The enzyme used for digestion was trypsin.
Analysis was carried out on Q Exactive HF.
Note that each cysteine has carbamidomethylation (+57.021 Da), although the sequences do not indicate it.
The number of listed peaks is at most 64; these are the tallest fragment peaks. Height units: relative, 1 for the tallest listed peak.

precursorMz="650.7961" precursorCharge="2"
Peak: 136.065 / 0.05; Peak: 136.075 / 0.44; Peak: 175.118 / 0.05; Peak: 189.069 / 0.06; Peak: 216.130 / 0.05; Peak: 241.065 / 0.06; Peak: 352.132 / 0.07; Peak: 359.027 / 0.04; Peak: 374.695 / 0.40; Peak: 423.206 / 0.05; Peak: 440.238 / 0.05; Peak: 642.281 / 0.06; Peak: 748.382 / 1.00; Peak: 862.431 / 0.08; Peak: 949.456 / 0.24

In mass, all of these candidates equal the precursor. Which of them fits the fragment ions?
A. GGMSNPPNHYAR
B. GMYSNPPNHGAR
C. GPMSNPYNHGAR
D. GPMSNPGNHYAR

Candidate B, GMYSNPPNHGAR.

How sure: 99%
Peak assignments: 175.118 is y1 +R, 440.238 is y4 +HGA, 748.382 is y7 +PPN, 374.695 is y7 2+, 862.431 is y8 +N, 949.456 is y9 +S, 189.069 is b2 +GM, 352.132 is b3 +Y, 423.206 is y4-NH3, 642.281 is parent-NH3 2+, 136.075 is imm. Y